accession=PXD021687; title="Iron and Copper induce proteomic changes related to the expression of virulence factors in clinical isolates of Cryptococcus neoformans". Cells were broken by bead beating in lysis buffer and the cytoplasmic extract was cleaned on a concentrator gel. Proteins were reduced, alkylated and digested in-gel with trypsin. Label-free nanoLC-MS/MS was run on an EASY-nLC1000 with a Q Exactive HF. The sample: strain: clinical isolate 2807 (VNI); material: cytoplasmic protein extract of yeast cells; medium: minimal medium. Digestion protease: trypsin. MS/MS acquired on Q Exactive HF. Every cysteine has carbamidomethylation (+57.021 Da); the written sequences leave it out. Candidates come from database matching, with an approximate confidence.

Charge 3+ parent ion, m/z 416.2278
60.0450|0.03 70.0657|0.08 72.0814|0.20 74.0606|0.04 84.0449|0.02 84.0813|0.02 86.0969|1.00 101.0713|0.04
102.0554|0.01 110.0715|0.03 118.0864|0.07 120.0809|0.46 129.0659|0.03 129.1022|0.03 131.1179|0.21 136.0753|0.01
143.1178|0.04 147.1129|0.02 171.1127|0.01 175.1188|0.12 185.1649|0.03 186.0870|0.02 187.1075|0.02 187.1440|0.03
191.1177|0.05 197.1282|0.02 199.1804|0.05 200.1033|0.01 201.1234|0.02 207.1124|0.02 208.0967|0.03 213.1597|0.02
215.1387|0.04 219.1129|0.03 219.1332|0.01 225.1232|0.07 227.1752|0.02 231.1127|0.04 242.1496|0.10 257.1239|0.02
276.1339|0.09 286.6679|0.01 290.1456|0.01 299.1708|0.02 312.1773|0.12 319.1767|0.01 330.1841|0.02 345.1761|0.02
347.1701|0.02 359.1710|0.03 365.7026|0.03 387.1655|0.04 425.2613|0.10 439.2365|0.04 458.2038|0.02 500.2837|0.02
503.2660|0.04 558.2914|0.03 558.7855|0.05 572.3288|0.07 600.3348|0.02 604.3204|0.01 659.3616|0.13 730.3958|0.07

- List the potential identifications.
  LQGAFASFIHR (99%)

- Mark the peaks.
  60.0450 immonium S | 84.0449 immonium Q-NH3 | 86.0969 immonium L/I | 101.0713 immonium Q | 110.0715 immonium H | 120.0809 immonium F | 129.0659 int(GA) | 175.1188 y1 | 186.0870 int(QG) | 191.1177 int(AF-CO) | 219.1129 int(AF) | 225.1232 b2-NH3 | 242.1496 b2 | 257.1239 int(QGA) | 276.1339 int(GAF) | 286.6679 y4++ | 299.1708 b3 | 312.1773 y2 | 330.1841 y5++ | 347.1701 int(GAFA) | 365.7026 y6++ | 425.2613 y3 | 439.2365 y7++ | 503.2660 y9++ | 558.2914 y10-H2O++ | 558.7855 y10-NH3++ | 572.3288 y4 | 659.3616 y5 | 730.3958 y6

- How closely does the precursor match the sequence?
  The calculated m/z equals 416.2279; accordingly, the error equals -0.2 ppm.

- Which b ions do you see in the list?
  b2 and b3.

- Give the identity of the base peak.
  m/z 86.0969 is assigned as immonium L/I, that is, the immonium ion of leucine or isoleucine.

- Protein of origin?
  Oxidoreductase (CNAG_04955, J9VL98), residues 38 to 48.